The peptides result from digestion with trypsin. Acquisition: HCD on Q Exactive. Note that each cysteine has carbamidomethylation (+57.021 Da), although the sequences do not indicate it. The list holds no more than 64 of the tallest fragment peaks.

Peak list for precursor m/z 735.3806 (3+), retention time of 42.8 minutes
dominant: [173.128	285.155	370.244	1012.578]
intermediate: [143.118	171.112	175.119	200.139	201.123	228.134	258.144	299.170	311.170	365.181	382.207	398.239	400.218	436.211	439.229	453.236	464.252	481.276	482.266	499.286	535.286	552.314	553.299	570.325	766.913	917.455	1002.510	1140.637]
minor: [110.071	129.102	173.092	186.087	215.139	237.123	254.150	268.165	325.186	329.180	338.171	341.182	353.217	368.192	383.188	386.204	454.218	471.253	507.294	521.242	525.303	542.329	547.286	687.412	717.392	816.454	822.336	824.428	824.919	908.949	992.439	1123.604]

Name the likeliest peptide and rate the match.
SIGLGEDGPTHQPVEQLASLR [99%]

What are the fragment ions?
imm(H) 110.071
a2 173.128
y1 175.119
b2 201.123
GLG internal 228.134
b3 258.144
QPV internal 325.186
b4-H2O 353.217
y7-NH3++ 400.218
y5-NH3 542.329
y6 687.412
y14++ 766.913
y7 816.454
y15++ 824.428
y17-NH3++ 908.949
y17++ 917.455
y19++ 1002.510
y9 1012.578
y10-NH3 1123.604
y10 1140.637

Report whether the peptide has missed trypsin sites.
No, none.

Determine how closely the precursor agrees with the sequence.
Error in ppm: -1.5 (calculated m/z 735.3817).

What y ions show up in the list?
y1, y6, y7, y9, y10, y14, y15, y17 and y19.